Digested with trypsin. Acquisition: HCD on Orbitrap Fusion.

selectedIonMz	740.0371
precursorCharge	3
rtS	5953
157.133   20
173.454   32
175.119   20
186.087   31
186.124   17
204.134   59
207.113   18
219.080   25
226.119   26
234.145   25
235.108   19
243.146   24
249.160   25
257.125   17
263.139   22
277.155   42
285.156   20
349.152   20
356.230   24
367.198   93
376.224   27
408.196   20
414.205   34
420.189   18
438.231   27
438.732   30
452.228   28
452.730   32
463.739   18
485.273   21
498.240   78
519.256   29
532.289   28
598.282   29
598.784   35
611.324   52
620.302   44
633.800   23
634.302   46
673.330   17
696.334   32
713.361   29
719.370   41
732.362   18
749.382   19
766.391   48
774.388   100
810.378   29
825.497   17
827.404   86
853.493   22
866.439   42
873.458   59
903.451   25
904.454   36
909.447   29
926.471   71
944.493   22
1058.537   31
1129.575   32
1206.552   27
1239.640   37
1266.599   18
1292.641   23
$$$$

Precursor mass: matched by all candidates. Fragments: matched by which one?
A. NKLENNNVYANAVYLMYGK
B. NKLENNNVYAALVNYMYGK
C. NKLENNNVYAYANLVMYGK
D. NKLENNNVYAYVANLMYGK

Answer: A (NKLENNNVYANAVYLMYGK). Ion matches (b and y): 19 for A, 14 for B, 14 for C and 15 for D.

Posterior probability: 99%
Fragment assignments: 204.13 is y2 | 367.20 is y3 | 498.24 is y4 | 611.32 is y5 | 774.39 is y6 | 873.46 is y7 | 944.49 is y8 | 1058.54 is y9 | 1129.58 is y10 | 1292.64 is y11 | 243.15 is b2 | 356.23 is b3 | 485.27 is b4 | 713.36 is b6 | 827.40 is b7 | 414.21 is b7^2 | 926.47 is b8 | 463.74 is b8^2 | 673.33 is b12^2 | 186.12 is y2-H2O | 226.12 is b2-NH3 | 696.33 is b6-NH3 | 810.38 is b7-NH3 | 909.45 is b8-NH3 | 186.09 is int. AN | 207.11 is int. YA-CO | 235.11 is int. YA | 249.16 is int. YL-CO | 257.13 is int. ANA | 263.14 is int. VY | 277.16 is int. YL | 285.16 is int. NAV | 349.15 is int. YAN | 376.22 is int. VYL | 408.20 is int. YLM | 420.19 is int. YANA
Probable second peptide in the scan: AIGDRVQIVGDDLFVTNTER/3 at m/z 740.06, with 175.12 is y1 | 519.26 is y4 | 620.30 is y5 | 719.37 is y6 | 853.49 is b8 | 866.44 is y7 | 1239.64 is b12 | 1266.60 is y11